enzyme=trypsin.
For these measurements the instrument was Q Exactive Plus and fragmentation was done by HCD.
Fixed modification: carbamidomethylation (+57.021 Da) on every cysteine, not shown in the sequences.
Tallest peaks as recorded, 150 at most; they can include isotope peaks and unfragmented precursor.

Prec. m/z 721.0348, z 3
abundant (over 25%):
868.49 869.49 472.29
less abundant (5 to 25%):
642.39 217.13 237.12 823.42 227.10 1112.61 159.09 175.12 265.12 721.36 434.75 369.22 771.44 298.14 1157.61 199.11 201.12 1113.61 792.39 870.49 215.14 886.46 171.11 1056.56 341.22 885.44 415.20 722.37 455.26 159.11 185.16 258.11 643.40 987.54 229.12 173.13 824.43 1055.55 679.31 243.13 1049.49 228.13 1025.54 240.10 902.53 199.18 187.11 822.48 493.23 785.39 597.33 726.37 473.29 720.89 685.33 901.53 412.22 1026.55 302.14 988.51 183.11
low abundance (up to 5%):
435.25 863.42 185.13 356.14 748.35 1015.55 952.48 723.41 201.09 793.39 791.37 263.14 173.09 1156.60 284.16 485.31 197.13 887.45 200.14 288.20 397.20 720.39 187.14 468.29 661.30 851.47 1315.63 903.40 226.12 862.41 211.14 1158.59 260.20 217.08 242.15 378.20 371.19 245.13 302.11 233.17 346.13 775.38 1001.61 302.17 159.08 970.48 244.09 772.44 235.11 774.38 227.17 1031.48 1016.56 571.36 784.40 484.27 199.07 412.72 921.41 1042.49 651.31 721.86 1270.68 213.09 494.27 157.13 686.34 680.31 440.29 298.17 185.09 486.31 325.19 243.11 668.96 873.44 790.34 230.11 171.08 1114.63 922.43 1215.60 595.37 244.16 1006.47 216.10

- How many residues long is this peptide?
  18 residues in total.

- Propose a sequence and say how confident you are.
  TYLDWLEQPFPEAVPSLR, 0.99

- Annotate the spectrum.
  159.09 (Imm-W), 171.11 (int(AV)), 173.09 (int(EA-CO)), 173.13 (int(SL-CO)), 175.12 (y1), 183.11 (int(SL-H2O)), 185.09 (int(PS)), 197.13 (int(VP)), 199.11 (int(PE-CO)), 201.09 (int(EA)), 201.12 (int(SL)), 215.14 (int(LE-CO)), 217.13 (int(PF-CO)), 226.12 (int(QP)), 227.10 (int(PE)), 228.13 (y4-NH3 2+), 229.12 (int(LD)), 230.11 (int(EQ-CO)), 237.12 (a2), 240.10 (int(EQ-H2O)), 243.13 (int(LE)), 245.13 (int(PF)), 258.11 (int(EQ)), 265.12 (b2), 284.16 (int(VPS)), 288.20 (y2), 298.14 (int(PEA)), 378.20 (b3), 415.20 (int(LDW)), 434.75 (y8 2+), 435.25 (y8 2+ iso1), 455.26 (y4-NH3), 472.29 (y4), 473.29 (y4 iso1), 493.23 (b4), 571.36 (y5), 642.39 (y6), 643.40 (y6 iso1), 651.31 (a5), 661.30 (b5-H2O), 679.31 (b5), 680.31 (b5 iso1), 771.44 (y7), 772.44 (y7 iso1), 774.38 (b6-H2O), 792.39 (b6), 793.39 (b6 iso1), 851.47 (y8-NH3), 868.49 (y8), 869.49 (y8 iso1), 870.49 (y8 iso2), 1015.55 (y9), 1016.56 (y9 iso1), 1031.48 (b8-H2O), 1049.49 (b8), 1112.61 (y10), 1113.61 (y10 iso1)

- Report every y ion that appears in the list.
  y1, y2, y4, y5, y6, y7, y8, y9 and y10.

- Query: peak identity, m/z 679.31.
  That peak, m/z 679.31, is b5: the first 5 residues (TYLDW), charge 1+.